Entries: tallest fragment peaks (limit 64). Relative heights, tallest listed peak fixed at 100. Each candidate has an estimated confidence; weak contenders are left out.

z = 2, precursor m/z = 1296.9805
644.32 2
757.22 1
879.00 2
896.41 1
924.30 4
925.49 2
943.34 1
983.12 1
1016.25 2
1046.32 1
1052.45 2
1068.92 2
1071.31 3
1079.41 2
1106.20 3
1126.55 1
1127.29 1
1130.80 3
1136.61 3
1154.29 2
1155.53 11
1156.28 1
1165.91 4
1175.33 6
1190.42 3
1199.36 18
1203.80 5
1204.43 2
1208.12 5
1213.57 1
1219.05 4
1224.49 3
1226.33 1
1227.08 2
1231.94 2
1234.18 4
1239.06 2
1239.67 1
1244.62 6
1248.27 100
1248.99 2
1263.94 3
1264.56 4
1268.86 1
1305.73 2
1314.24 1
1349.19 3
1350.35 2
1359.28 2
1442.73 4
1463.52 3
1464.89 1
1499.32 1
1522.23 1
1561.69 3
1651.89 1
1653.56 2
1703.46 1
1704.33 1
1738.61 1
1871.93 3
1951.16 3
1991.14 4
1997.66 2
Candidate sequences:
1. ADGDWDDQEVLDYFS[Phospho]DKES[Phospho]AK (90%)
Formula: C105H151N25O48P2
Calculated mass: 2591.9619 Da
Bonds covered: 6 of 20
Protein match: Bcl-2-associated transcription factor 1 (Bclaf1, Q8K019)
Residues: 369-389
Precursor neutral mass: 2591.946 Da
Fragment ions: 924.30 -> y7+ | 925.49 -> y7+ isotope | 1071.31 -> y8+ | 1136.61 -> y9-H3PO4+ | 1203.80 -> y19++ | 1234.18 -> y9+ | 1244.62 -> b11+ | 1248.27 -> prec-H3PO4++ | 1463.52 -> y12-H3PO4+ | 1561.69 -> y12+ | 1738.61 -> b15-H3PO4+

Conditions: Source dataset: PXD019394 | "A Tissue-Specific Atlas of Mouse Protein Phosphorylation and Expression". Biological source: Mus musculus. Recorded for this sample: run type: fraction series; material: testis; extract: phosphopeptides, SCX-IMAC enrichment; fraction: 4. The protease used was trypsin. Instrument: LTQ Orbitrap; fragmentation: CID. Fragment tolerance: 0.5 m/z.